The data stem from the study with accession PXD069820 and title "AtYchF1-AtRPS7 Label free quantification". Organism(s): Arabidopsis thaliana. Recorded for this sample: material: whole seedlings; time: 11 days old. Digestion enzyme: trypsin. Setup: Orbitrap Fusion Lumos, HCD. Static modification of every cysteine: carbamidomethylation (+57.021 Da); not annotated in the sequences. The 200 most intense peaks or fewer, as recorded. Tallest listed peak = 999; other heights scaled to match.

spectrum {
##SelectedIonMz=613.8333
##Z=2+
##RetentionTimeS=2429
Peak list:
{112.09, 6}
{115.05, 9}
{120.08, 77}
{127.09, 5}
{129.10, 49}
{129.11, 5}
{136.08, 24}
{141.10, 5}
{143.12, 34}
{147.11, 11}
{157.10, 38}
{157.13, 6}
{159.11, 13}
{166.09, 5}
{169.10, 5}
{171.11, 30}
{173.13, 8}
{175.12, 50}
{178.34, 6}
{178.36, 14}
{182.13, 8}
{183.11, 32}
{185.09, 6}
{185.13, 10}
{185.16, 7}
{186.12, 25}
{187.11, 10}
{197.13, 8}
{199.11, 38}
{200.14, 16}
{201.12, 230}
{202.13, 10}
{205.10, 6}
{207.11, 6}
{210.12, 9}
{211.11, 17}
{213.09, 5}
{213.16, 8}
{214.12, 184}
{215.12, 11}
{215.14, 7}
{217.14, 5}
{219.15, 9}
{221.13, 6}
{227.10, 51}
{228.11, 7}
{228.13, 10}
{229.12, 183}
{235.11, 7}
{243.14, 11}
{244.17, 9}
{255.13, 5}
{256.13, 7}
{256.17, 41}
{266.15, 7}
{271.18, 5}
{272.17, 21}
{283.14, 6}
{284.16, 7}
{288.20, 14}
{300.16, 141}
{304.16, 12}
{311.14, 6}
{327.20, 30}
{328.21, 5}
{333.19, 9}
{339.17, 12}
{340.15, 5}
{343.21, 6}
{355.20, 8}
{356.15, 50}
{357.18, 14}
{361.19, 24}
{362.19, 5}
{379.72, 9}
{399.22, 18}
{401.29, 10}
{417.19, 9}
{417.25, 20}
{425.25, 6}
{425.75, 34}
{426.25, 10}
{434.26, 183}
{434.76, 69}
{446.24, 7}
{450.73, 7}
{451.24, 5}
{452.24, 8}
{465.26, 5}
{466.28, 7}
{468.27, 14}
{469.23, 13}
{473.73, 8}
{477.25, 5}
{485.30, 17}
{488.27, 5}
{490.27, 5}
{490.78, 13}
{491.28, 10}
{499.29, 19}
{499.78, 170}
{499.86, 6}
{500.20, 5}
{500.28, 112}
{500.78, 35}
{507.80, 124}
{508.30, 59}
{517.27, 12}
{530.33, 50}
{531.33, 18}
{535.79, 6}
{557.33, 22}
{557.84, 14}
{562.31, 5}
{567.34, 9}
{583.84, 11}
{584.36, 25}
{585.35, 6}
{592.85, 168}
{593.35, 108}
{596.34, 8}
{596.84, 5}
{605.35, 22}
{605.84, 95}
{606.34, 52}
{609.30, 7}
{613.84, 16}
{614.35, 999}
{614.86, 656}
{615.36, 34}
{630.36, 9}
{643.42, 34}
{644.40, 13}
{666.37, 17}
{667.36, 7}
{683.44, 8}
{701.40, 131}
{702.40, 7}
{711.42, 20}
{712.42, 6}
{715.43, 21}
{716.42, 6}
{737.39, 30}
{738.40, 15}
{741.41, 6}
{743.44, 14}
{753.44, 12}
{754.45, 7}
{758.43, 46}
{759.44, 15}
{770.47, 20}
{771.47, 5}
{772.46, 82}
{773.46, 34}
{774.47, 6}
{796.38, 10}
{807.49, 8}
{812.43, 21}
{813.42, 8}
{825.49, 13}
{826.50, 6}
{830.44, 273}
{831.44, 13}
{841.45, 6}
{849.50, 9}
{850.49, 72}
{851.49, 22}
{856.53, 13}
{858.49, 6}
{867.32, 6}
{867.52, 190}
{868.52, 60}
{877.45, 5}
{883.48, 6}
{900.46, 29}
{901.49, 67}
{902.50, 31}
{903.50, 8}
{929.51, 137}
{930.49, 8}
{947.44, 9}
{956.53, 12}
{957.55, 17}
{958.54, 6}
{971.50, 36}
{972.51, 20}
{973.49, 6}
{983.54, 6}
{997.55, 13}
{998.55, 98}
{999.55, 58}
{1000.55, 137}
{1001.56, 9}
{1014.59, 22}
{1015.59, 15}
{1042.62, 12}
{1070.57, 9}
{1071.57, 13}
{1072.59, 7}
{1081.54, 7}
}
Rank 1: no reliable match